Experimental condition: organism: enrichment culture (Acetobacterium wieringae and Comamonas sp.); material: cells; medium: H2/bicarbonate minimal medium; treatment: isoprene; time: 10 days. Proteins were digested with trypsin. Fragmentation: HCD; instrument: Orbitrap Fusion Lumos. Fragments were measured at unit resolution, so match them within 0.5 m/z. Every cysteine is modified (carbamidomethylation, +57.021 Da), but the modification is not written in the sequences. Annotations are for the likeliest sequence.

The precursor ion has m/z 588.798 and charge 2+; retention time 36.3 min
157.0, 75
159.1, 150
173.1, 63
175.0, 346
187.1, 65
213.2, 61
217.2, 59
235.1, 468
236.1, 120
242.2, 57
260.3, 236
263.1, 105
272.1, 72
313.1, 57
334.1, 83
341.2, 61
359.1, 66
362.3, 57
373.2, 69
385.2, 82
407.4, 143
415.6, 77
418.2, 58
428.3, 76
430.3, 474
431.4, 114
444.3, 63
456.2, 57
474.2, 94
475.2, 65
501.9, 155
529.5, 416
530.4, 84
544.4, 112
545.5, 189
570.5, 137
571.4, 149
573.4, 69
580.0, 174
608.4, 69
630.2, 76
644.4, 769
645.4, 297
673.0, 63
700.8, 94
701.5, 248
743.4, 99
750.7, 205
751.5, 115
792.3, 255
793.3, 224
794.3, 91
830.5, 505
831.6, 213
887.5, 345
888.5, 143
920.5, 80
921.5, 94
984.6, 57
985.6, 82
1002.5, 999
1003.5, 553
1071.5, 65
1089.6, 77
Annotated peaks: {"260.3": "y2 +LK", "373.2": "y3 +L", "430.3": "y4 +G", "529.5": "y5 +V", "644.4": "y6 +D", "830.5": "y7 +W", "887.5": "y8 +G", "444.3": "y8++", "1002.5": "y9 +N[Deamidated]", "501.9": "y9++", "1089.6": "y10 +S", "545.5": "y10++", "175.0": "b2 +SS", "242.2": "y2-H2O", "984.6": "y9-H2O", "985.6": "y9-NH3", "1071.5": "y10-H2O", "157.0": "b2-H2O", "272.1": "b3-H2O", "630.2": "b6-H2O", "580.0": "precursor-H2O++", "159.1": "imm. W", "431.4": "y4 M+1", "530.4": "y5 M+1", "645.4": "y6 M+1", "831.6": "y7 M+1", "888.5": "y8 M+1", "1003.5": "y9 M+1"}
Candidate: SSN[Deamidated]GWDVGLLK
Confidence: firm
Modified residues: deamidation on N3; Share of listed intensity explained: 63%; Bonds covered: 9 of 10; Neutral mass: 1175.581 Da; Residues the ladder does not order: L10-K11